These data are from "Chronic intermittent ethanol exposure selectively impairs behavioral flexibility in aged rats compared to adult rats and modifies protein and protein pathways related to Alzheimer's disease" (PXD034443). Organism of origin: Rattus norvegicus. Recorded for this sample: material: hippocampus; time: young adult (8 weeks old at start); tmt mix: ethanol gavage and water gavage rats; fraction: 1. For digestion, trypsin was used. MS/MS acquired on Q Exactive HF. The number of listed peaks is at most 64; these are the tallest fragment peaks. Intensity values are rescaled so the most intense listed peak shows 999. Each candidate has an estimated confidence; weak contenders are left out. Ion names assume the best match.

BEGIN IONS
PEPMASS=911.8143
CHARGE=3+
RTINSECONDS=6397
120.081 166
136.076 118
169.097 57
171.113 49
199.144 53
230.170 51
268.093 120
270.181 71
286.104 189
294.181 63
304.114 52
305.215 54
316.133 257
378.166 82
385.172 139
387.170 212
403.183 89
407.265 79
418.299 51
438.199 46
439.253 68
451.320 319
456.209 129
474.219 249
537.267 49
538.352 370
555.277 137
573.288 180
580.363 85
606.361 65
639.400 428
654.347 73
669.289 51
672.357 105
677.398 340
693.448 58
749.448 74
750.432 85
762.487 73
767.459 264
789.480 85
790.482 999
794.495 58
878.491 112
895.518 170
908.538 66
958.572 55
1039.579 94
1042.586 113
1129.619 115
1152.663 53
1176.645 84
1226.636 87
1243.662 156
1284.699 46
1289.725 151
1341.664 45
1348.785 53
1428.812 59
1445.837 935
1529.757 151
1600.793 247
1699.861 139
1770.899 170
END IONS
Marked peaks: 451.32 (y1 +K(+304.21)), 538.35 (y2 +S), 639.40 (y3 +T), 767.46 (y4 +Q), 895.52 (y5 +Q), 1042.59 (y6 +F), 1129.62 (y7 +S), 1243.66 (y8 +N), 304.11 (b3 +DST), 403.18 (b4 +V), 474.22 (b5 +A), 573.29 (b6 +V), 672.36 (b7 +V), 749.45 (y4-H2O), 750.43 (y4-NH3), 878.49 (y5-NH3), 439.25 (y5-H2O++), 1226.64 (y8-NH3), 286.10 (b3-H2O), 385.17 (b4-H2O), 456.21 (b5-H2O), 555.28 (b6-H2O), 654.35 (b7-H2O), 171.11 (internal VA), 199.14 (internal VV), 270.18 (internal VAV), 378.17 (internal VYD), 120.08 (immonium F), 136.08 (immonium Y), 305.22 (tag ion)
Possible identities:
* DSTVAVVVYDITNLNSFQQTSK(+304.21) (prob. 99%)
Theoretical neutral mass: 2732.4193 Da | Precursor error: +0.6 ppm | Bonds covered: 13 of 21 | From protein: RAB6B, member RAS oncogene family (Rab6b, A0ABK0LP34) | Location: 85-106 | Species: Rattus norvegicus